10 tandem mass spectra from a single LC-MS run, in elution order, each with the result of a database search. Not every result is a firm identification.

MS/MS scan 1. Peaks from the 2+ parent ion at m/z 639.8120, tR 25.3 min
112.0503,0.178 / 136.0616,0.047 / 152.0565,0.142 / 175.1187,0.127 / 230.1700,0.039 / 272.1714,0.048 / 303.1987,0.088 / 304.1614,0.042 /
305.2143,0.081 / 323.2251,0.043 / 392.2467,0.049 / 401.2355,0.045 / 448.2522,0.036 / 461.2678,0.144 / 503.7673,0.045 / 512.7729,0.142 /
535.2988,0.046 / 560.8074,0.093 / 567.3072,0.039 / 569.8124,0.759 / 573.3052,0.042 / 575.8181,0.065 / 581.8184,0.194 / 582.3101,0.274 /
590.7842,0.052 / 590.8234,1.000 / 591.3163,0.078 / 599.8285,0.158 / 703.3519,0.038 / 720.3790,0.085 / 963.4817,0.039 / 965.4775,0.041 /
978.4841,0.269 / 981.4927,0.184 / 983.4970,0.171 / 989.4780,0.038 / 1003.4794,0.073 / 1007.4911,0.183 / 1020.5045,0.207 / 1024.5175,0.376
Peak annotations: 175.1187 y(1)+ | 304.1614 y(2)+ | 720.3790 y(5)+ | 392.2467 b(1)+ | 703.3519 y(5)-NH3+ | 461.2678 b(2)-H3PO4+ | 503.7673 b(6)-H3PO4++ | 590.8234 parent-H3PO4++ | 305.2143 whole tag
Peptide: [TMTpro]-SS[Phospho]PYRER
Conf.: secure, 98%
Modifications: a TMTpro tag on the N-terminus and phosphorylation on S2
Share of listed intensity explained: 28%
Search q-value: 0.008

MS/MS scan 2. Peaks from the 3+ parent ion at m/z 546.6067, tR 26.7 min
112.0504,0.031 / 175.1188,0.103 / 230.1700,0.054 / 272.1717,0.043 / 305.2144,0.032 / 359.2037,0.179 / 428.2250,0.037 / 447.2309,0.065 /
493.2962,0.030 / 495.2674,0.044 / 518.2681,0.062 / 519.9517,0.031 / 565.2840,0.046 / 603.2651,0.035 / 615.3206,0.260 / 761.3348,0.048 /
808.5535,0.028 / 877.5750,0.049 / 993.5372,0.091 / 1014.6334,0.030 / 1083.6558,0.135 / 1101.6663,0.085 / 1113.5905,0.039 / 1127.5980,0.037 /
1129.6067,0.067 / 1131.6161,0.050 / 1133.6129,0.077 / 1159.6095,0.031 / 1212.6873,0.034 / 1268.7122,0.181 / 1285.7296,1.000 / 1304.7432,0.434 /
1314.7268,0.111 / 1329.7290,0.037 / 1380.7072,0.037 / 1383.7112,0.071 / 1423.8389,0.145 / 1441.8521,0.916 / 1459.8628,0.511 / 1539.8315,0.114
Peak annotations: 175.1188 y(1)+ | 359.2037 y(3)+ | 808.5535 b(2)+ | 428.2250 y(4)-H3PO4+ | 565.2840 y(5)-H3PO4+ | 877.5750 b(3)-H3PO4+ | 1014.6334 b(4)-H3PO4+ | 305.2144 whole tag
Peptide: [TMTpro]-AK[TMTpro]S[Phospho]HS[Phospho]PSR
Conf.: probable, 90%
Modifications: a TMTpro tag on the N-terminus, a TMTpro tag on K2, phosphorylation on S3 and phosphorylation on S5
Share of listed intensity explained: 9%

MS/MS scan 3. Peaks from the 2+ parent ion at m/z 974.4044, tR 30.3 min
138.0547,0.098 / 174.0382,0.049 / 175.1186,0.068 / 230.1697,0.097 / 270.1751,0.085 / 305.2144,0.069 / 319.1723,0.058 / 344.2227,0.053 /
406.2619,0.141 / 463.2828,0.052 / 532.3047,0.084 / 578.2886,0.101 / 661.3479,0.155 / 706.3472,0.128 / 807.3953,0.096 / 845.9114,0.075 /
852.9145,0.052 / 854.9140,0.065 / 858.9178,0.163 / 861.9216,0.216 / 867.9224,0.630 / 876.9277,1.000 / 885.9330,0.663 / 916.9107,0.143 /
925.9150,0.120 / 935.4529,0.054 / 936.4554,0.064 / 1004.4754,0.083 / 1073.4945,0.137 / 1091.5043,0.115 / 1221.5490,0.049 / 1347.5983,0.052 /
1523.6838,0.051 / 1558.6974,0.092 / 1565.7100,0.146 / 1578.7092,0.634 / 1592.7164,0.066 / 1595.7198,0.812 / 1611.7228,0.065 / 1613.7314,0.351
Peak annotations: 175.1186 y(1)+ | 319.1723 y(3)+ | 578.2886 y(6)+ | 706.3472 y(8)+ | 807.3953 y(9)+ | 935.4529 y(10)+ | 406.2619 b(1)+ | 463.2828 b(2)+ | 1004.4754 y(11)-H3PO4+ | 1091.5043 y(12)-H3PO4+ | 532.3047 b(3)-H3PO4+ | 661.3479 b(4)-H3PO4+ | 305.2144 whole tag
Peptide: [TMTpro]-TGS[Phospho]ESS[Phospho]QTGASATSGR
Conf.: probable, 85%
Competing matches: [TMTpro]-TGS[Phospho]ES[Phospho]SQTGASATSGR [outside chance, 15%]
Localization is not certain.
Modifications: a TMTpro tag on the N-terminus, phosphorylation on S3 and phosphorylation on S6
Share of listed intensity explained: 17%

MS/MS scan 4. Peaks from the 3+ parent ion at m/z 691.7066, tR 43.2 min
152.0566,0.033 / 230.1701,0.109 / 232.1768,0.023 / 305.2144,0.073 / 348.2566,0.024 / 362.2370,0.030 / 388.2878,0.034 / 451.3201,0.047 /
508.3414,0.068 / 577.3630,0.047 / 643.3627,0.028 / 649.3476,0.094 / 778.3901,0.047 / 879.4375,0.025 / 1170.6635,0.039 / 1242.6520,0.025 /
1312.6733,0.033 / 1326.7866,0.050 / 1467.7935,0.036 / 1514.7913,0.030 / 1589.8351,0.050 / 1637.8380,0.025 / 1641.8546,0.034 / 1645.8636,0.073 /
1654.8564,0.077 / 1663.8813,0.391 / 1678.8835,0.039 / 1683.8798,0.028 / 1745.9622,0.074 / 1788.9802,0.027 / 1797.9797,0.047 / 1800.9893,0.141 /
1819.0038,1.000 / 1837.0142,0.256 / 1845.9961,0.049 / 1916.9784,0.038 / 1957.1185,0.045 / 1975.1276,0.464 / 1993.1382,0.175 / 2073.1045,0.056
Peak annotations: 451.3201 y(1)+ | 508.3414 y(2)+ | 362.2370 b(1)+ | 649.3476 b(4)+ | 778.3901 b(5)+ | 879.4375 b(6)+ | 577.3630 y(3)-H3PO4+ | 1326.7866 y(7)-H3PO4+ | 1467.7935 b(9)-H3PO4+ | 2073.1045 parent+ | 305.2144 whole tag
Peptide: [TMTpro]-GTADETSK[TMTpro]S[Phospho]GK[TMTpro]
Conf.: favoured, 70%
Competing matches: [TMTpro]-GTADETS[Phospho]K[TMTpro]SGK[TMTpro] [outside chance, 20%]
Localization is not certain.

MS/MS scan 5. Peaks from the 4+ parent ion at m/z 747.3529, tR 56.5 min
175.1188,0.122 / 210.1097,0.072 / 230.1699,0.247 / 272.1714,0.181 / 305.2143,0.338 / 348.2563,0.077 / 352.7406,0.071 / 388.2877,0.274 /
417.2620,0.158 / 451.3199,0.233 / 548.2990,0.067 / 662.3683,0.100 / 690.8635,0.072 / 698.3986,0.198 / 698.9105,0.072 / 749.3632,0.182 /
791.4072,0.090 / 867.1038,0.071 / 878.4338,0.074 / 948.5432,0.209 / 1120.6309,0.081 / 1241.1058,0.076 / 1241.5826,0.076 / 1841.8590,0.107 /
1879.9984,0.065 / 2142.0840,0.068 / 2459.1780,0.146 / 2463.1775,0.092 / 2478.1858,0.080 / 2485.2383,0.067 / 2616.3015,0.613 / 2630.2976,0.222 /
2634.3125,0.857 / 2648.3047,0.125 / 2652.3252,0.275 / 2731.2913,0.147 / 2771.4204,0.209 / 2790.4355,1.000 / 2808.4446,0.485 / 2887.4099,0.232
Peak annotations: 175.1188 y(1)+ | 272.1714 y(2)+ | 352.7406 y(3)++ | 417.2620 y(4)++ | 948.5432 y(5)+ | 1879.9984 y(11)-H3PO4+ | 548.2990 b(3)-H3PO4+ | 305.2143 whole tag
Peptide: [TMTpro]-SS[Phospho]SFSEEK[TMTpro]GES[Phospho]DDEK[TMTpro]PR
Conf.: outside chance, 25%
Competing matches: [TMTpro]-S[Phospho]SSFSEEK[TMTpro]GES[Phospho]DDEK[TMTpro]PR [outside chance, 20%]; [TMTpro]-SSS[Phospho]FSEEK[TMTpro]GES[Phospho]DDEK[TMTpro]PR [outside chance, 15%]; [TMTpro]-SS[Phospho]SFS[Phospho]EEK[TMTpro]GESDDEK[TMTpro]PR [outside chance, 5%]; another sequence or form [outside chance, 35%]
Localization is not certain.

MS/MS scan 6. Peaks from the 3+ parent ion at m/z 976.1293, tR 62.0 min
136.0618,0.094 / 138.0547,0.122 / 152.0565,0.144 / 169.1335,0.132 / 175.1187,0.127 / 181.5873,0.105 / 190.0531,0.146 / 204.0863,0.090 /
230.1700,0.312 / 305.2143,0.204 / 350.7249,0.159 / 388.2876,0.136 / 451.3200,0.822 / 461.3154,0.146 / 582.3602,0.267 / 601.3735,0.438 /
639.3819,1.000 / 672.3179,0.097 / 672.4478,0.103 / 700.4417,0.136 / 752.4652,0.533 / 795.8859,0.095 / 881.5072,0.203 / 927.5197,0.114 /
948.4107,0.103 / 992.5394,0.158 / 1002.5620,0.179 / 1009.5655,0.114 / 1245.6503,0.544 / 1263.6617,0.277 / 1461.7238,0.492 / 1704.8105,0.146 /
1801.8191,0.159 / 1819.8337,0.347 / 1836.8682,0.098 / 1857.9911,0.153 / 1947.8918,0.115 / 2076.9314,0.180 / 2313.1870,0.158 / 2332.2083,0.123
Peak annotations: 451.3200 y(1)+ | 582.3602 y(2)+ | 639.3819 y(3)+ | 752.4652 y(4)+ | 881.5072 y(5)+ | 1009.5655 y(6)+ | 461.3154 b(1)+ | 672.3179 b(9)++ | 992.5394 y(6)-NH3+ | 601.3735 b(3)-H3PO4+ | 700.4417 b(4)-H3PO4+ | 350.7249 b(4)-H3PO4++ | 1002.5620 b(7)-H3PO4+ | 1245.6503 b(9)-H3PO4+ | 1461.7238 b(11)-H3PO4+ | 795.8859 b(12)-H3PO4++ | 1704.8105 b(13)-H3PO4+ | 1819.8337 b(14)-H3PO4+ | 1947.8918 b(15)-H3PO4+ | 2076.9314 b(16)-H3PO4+ | 305.2143 whole tag
Peptide: [TMTpro]-RAS[Phospho]VSTNQDTDENDQELGMK[TMTpro]
Conf.: probable, 95%
Modifications: a TMTpro tag on the N-terminus, phosphorylation on S3 and a TMTpro tag on K20
Share of listed intensity explained: 70%

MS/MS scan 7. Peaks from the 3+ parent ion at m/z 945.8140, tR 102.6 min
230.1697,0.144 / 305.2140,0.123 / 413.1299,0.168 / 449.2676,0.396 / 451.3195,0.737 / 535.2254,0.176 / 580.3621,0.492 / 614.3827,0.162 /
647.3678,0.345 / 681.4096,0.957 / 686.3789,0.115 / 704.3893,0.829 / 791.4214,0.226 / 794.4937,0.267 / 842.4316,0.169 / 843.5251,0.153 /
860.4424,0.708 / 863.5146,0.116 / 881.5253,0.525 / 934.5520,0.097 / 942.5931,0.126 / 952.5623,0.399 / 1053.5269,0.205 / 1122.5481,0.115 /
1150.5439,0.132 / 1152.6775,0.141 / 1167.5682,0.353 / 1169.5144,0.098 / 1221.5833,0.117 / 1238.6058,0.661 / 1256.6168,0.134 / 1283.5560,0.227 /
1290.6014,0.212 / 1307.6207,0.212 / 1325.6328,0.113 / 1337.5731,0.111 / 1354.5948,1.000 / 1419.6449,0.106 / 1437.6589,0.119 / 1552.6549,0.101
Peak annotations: 451.3195 y(1)+ | 580.3621 y(2)+ | 681.4096 y(3)+ | 794.4937 y(4)+ | 881.5253 y(5)+ | 952.5623 y(6)+ | 1152.6775 y(8)+ | 449.2676 b(2)+ | 647.3678 b(4)+ | 704.3893 b(5)+ | 791.4214 b(6)+ | 1169.5144 b(9)+ | 1283.5560 b(10)+ | 1354.5948 b(11)+ | 863.5146 y(5)-H2O+ | 934.5520 y(6)-H2O+ | 686.3789 b(5)-H2O+ | 860.4424 b(7)-H3PO4+ | 1256.6168 b(11)-H3PO4+ | 1337.5731 b(11)-NH3+ | 1552.6549 b(13)-H2O+ | 305.2140 whole tag
Peptide: [TMTpro]-GSPTGSS[Phospho]PNNASELSLASLTEK[TMTpro]
Conf.: secure, 98%
Modifications: a TMTpro tag on the N-terminus, phosphorylation on S7 and a TMTpro tag on K22
Share of listed intensity explained: 70%
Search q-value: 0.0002

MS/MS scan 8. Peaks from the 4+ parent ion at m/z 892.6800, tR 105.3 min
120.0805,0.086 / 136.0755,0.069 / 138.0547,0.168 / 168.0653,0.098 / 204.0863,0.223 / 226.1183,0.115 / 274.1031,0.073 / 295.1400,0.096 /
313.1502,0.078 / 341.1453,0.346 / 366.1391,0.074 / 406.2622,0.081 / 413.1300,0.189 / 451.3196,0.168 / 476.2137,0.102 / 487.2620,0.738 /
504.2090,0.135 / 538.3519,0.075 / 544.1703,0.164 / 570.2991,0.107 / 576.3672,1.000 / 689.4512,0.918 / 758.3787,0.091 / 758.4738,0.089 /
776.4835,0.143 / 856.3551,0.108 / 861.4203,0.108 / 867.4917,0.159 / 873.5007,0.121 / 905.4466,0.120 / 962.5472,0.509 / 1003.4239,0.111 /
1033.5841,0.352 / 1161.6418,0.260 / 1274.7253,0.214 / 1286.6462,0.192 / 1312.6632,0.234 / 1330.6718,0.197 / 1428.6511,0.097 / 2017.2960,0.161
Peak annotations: 487.2620 y(5)+ | 856.3551 y(8)+ | 1003.4239 y(9)+ | 1428.6511 y(14)+ | 406.2622 b(1)+ | 576.3672 b(3)+ | 689.4512 b(4)+ | 776.4835 b(5)+ | 962.5472 b(7)+ | 1033.5841 b(8)+ | 1161.6418 b(9)+ | 1274.7253 b(10)+ | 570.2991 y(6)-H3PO4+ | 758.3787 y(8)-H3PO4+ | 905.4466 y(9)-H3PO4+ | 1330.6718 y(14)-H3PO4+ | 758.4738 b(5)-H2O+ | 873.5007 b(6)-H2O+ | 226.1183 int. PQ | 274.1031 int. SDA | 313.1502 int. TPGG | 341.1453 int. PQD | 504.2090 int. PQDY | 120.0805 Imm-F | 136.0755 Imm-Y
Peptide: [TMTpro]-TVAISDAAQLPQDYC[Carbamidomethyl]TTPGGTLFSTT[Phospho]PGGTR
Conf.: probable, 85%
Competing matches: another sequence or form [outside chance, 15%]
Modifications: a TMTpro tag on the N-terminus, carbamidomethylation on C15 and phosphorylation on T26
Share of listed intensity explained: 74%

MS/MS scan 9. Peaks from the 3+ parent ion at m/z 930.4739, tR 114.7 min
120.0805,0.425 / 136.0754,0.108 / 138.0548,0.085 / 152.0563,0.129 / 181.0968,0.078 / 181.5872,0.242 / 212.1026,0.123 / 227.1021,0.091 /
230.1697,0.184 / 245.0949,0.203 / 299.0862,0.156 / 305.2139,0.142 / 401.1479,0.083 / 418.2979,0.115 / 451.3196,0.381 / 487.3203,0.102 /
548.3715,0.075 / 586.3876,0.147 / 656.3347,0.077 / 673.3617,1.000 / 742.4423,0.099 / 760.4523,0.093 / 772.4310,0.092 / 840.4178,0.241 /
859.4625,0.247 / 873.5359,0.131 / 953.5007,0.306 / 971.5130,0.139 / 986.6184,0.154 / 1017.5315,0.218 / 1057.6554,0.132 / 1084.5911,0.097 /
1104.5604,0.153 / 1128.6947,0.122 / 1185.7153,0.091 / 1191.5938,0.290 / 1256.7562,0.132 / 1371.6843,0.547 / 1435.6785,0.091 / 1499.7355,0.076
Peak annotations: 673.3617 y(6)+ | 772.4310 y(7)+ | 859.4625 y(8)+ | 1017.5315 y(10)+ | 1104.5604 y(11)+ | 1191.5938 y(12)+ | 1435.6785 y(14)+ | 418.2979 b(1)+ | 971.5130 b(6)+ | 1084.5911 b(7)+ | 656.3347 y(6)-NH3+ | 1371.6843 y(14)-CH4SO+ | 1499.7355 y(16)-CH4SO+ | 487.3203 b(2)-H3PO4+ | 586.3876 b(3)-H3PO4+ | 760.4523 b(5)-H3PO4+ | 840.4178 b(5)-H2O+ | 873.5359 b(6)-H3PO4+ | 953.5007 b(6)-H2O+ | 986.6184 b(7)-H3PO4+ | 1057.6554 b(8)-H3PO4+ | 1128.6947 b(9)-H3PO4+ | 1185.7153 b(10)-H3PO4+ | 1256.7562 b(11)-H3PO4+ | 212.1026 int. PN | 245.0949 int. PM[Oxidation] | 305.2139 whole tag
Peptide: [TMTpro]-LS[Phospho]VSSLLAAGAPM[Oxidation]SSSASVPNLSSR
Conf.: probable, 95%
Modifications: a TMTpro tag on the N-terminus, phosphorylation on S2 and oxidation on M13
Share of listed intensity explained: 71%
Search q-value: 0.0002

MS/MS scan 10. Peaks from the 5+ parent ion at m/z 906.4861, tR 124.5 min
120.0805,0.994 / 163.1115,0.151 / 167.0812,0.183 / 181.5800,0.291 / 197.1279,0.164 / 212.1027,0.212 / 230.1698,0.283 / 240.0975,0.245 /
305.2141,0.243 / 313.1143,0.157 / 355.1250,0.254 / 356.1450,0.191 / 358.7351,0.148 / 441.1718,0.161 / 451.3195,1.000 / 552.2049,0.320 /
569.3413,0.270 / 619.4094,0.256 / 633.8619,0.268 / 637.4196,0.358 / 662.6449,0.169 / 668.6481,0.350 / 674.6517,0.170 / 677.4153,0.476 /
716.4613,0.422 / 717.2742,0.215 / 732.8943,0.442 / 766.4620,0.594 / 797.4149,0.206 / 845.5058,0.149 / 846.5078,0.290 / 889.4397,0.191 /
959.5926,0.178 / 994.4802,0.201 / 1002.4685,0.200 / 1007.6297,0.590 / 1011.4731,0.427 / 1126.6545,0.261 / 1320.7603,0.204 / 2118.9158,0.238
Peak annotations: 451.3195 y(1)+ | 619.4094 y(3)+ | 716.4613 y(4)+ | 358.7351 y(4)++ | 677.4153 b(4)+ | 845.5058 b(6)+ | 120.0805 Imm-F | 305.2141 whole tag
Peptide: [TMTpro]-TASLPAIPNPFPELTGAAPGS[Phospho]PPSVAPSSLPPPPSQPPAK[TMTpro]
Conf.: outside chance, 25%
Competing matches: [TMTpro]-TASLPAIPNPFPELTGAAPGSPPSVAPSSLPPPPS[Phospho]QPPAK[TMTpro] [outside chance, 10%]; [TMTpro]-TASLPAIPNPFPELTGAAPGSPPSVAPSS[Phospho]LPPPPSQPPAK[TMTpro] [outside chance, 10%]; [TMTpro]-TASLPAIPNPFPELTGAAPGSPPS[Phospho]VAPSSLPPPPSQPPAK[TMTpro] [outside chance, 5%]; another sequence or form [uncertain, 50%]
Localization is not certain.

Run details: Origin (species): Mus musculus. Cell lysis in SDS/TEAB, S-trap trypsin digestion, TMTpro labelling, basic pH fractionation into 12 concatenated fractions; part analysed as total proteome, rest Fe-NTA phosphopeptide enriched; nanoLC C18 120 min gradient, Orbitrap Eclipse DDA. Conditions of this sample: material: chondrocytes; extract: phosphopeptide enriched (Fe-NTA); fraction: 10. Cleavage enzyme: trypsin.